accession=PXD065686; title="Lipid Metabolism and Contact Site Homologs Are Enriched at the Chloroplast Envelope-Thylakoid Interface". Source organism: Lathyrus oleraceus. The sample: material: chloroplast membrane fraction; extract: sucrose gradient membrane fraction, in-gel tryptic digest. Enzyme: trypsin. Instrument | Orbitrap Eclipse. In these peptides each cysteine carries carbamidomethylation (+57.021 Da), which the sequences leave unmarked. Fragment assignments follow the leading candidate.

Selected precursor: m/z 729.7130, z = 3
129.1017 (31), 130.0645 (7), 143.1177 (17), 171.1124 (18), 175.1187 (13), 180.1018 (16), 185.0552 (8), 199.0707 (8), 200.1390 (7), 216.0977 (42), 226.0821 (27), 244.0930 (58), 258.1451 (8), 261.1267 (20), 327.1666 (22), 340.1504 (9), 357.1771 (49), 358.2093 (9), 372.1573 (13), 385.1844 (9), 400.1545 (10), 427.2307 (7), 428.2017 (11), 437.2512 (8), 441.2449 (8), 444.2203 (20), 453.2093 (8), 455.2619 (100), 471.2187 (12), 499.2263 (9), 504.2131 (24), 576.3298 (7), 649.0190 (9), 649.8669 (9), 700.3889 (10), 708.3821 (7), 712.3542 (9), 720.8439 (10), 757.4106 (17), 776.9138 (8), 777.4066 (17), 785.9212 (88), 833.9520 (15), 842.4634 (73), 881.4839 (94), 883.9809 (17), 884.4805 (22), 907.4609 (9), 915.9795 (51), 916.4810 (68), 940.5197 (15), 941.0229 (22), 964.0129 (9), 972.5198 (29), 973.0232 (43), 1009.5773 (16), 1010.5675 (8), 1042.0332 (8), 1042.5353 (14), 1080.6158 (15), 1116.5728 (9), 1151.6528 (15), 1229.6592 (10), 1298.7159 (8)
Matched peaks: 129.10 is y1-18 | 143.12 is int(LG-28) | 171.11 is int(LG) | 200.14 is int(AK) | 216.10 is a2 | 226.08 is b2-18 | 244.09 is b2 | 261.13 is int(LM[+15.9949]) | 340.15 is b3-17 | 357.18 is b3 | 358.21 is y3 | 427.23 is int(KPNS) | 437.25 is y4-18 | 441.24 is y8(2+) | 455.26 is y4 | 504.21 is b4 | 576.33 is y11(2+) | 649.87 is y12(2+) | 700.39 is y13(2+) | 708.38 is precursor-64(3+) | 757.41 is y14(2+) | 776.91 is y15-18(2+) | 777.41 is y15-17(2+) | 785.92 is y15(2+) | 833.95 is y16-17(2+) | 842.46 is y16(2+) | 881.48 is y8 | 883.98 is y17-64(2+) | 884.48 is y17-64(2+) iso1 | 907.46 is y17-17(2+) | 915.98 is y17(2+) | 916.48 is y17(2+) iso1 | 940.52 is y18-64(2+) | 941.02 is y18-64(2+) iso1 | 964.01 is y18-17(2+) | 972.52 is y18(2+) | 973.02 is y18(2+) iso1 | 1009.58 is y9 | 1080.62 is y10 | 1151.65 is y11 | 1298.72 is y12
Ranking: {"NELM[+15.9949]LGNTFAAKPNSKPPNK": "secure, 99%"}
Modifications: oxidation on M4
Monoisotopic mass: 2186.1154 Da
Explained intensity: 82%
Backbone bonds with an ion: 13 of 19
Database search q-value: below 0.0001
Precursor neutral mass: 2186.117 Da